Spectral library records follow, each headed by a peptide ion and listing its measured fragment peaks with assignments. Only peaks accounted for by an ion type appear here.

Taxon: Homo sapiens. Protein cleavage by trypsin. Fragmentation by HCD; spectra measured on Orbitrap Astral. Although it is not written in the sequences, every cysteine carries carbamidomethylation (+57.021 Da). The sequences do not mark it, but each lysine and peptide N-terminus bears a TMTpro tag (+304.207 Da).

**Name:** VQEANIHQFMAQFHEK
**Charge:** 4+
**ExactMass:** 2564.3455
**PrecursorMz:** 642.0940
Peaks
110.071 (57) = immonium H
305.213 (14) = whole tag
359.214 (16) = y3++
451.319 (100) = y1+
532.295 (21) = y6++
536.272 (7) = y10+++
540.290 (7) = b7-NH3++
580.359 (19) = y2+
612.834 (8) = b8++
661.383 (10) = b3+
671.346 (7) = y8++
686.367 (10) = b9++
699.415 (9) = y3-H2O+
726.375 (10) = y9-H2O++
726.864 (8) = y9-NH3++
732.419 (46) = b4+
735.379 (10) = y9++
751.888 (8) = b10++
803.903 (7) = y10++
818.466 (11) = a5+
846.463 (23) = b5+
851.435 (6) = b12++
959.544 (13) = b6+
//
Confidence in the match: firm, 99%

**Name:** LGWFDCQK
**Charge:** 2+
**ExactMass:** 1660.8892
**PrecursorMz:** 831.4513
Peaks
120.080 (29) = immonium F
305.213 (100) = whole tag
390.305 (54) = a1+
418.299 (93) = b1+
451.319 (52) = y1+
475.320 (56) = b2+
633.401 (45) = a3+
661.395 (36) = b3+
739.411 (34) = y3+
808.463 (14) = b4+
923.496 (37) = b5+
1001.511 (17) = y5+
1083.527 (17) = b6+
1244.607 (29) = y7+
//
Confidence in the match: firm, 99%

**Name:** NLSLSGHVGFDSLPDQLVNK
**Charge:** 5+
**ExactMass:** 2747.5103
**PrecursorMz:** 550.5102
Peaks
110.071 (27) = immonium H
305.213 (33) = whole tag
341.145 (35) = internal-PDQ
419.259 (64) = b1+
434.297 (13) = y1-NH3+
451.322 (59) = y1+
454.231 (41) = internal-LPDQ
532.340 (10) = b2+
556.819 (10) = b8++
565.362 (100) = y2+
664.434 (60) = y3+
716.377 (21) = b11++
750.889 (87) = b12-H2O++
759.904 (42) = b12++
807.930 (29) = b13-NH3++
816.439 (26) = b13++
876.524 (17) = b6+
922.477 (12) = b15++
//
Confidence in the match: firm, 99%

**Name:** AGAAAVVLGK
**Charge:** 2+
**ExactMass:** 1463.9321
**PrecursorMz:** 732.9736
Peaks
376.250 (37) = b1+
451.318 (42) = y1+
504.311 (32) = b3+
575.349 (42) = b4+
618.386 (42) = a5+
621.427 (78) = y3+
646.382 (69) = b5+
720.493 (31) = y4+
745.452 (100) = b6+
844.522 (53) = b7+
957.602 (58) = b8+
1014.630 (27) = b9+
1032.681 (21) = y8+
//
Confidence in the match: firm, 99%